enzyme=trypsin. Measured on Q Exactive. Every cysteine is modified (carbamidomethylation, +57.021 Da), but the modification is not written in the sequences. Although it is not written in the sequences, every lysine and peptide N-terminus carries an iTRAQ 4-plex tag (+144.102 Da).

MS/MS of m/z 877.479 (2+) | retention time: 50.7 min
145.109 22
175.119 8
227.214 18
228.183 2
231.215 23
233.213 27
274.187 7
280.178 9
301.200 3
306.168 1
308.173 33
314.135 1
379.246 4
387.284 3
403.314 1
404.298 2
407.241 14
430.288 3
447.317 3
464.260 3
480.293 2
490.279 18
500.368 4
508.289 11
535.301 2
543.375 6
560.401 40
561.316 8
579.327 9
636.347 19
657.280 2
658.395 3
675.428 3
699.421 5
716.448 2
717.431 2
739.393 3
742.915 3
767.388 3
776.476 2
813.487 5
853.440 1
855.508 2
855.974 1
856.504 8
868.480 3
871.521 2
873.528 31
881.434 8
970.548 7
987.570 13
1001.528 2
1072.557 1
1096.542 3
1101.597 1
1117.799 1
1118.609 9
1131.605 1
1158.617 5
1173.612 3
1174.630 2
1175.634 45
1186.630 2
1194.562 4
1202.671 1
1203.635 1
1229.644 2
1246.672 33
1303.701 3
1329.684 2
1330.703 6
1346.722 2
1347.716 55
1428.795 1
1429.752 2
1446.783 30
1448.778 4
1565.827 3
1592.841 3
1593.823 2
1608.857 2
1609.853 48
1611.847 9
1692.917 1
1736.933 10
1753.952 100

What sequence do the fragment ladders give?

Since the precursor at m/z 877.479 has charge 2+, its neutral mass is 1752.943 Da.

y ions read from the C-terminal end; the starting point is water plus a proton (19.018):
y1 175.119: +156.101 = R
y2 447.317: +272.198 = K(+144.10)
y3 560.401: +113.084 = L/I
y4 675.428: +115.027 = D
y5 776.476: +101.048 = T
y6 873.528: +97.052 = P
y7 987.570: +114.042 = N
y8 1118.609: +131.039 = M
y9 1175.634: +57.025 = G
y10 1246.672: +71.038 = A
y11 1347.716: +101.044 = T
y12 1446.783: +99.067 = V
Step from the last y ion to MH+: 307.17 = Y with the terminal +144.10

b series, read from the N-terminus, starting from a proton (1.007):
b1 308.173: +307.166 = Y with the terminal +144.10
b2 407.241: +99.068 = V
b3 508.289: +101.048 = T
b4 579.327: +71.038 = A
b5 636.347: +57.020 = G
b6 767.388: +131.041 = M
b7 881.434: +114.046 = N
b 1194.562: +313.128 = a gap, left open
Final b -> MH+ less water: 541.38 = a gap, left open

This spectrum was matched to YVTAGMNPTDLKR, which has a computed mass of 1752.944 Da. The mass differences alone cannot distinguish L from I.

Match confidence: 99%
Ions assigned: y1+ (175.119); y2+ (447.317); y3+ (560.401); y4+ (675.428); y5+ (776.476); y6+ (873.528); y7+ (987.570); y8+ (1118.609); y9+ (1175.634); y10+ (1246.672); y11+ (1347.716); y12+ (1446.783); b1+ (308.173); b2+ (407.241); b3+ (508.289); b4+ (579.327); b5+ (636.347); b6+ (767.388); b7+ (881.434); b10+ (1194.562); y2-NH3+ (430.288); y3-NH3+ (543.375); y4-NH3+ (658.395); y6-NH3+ (856.504); y7-NH3+ (970.548); y9-NH3+ (1158.617); y10-NH3+ (1229.644); y11-NH3+ (1330.703); y12-NH3+ (1429.752); b3-H2O+ (490.279); b4-H2O+ (561.316); a1+ (280.178); a2+ (379.246); a3+ (480.293); a6+ (739.393); a7+ (853.440); precursor-H2O++ (868.480); precursor+ (1753.952); int. PTD (314.135); int. PTDLK (699.421); whole tag (145.109)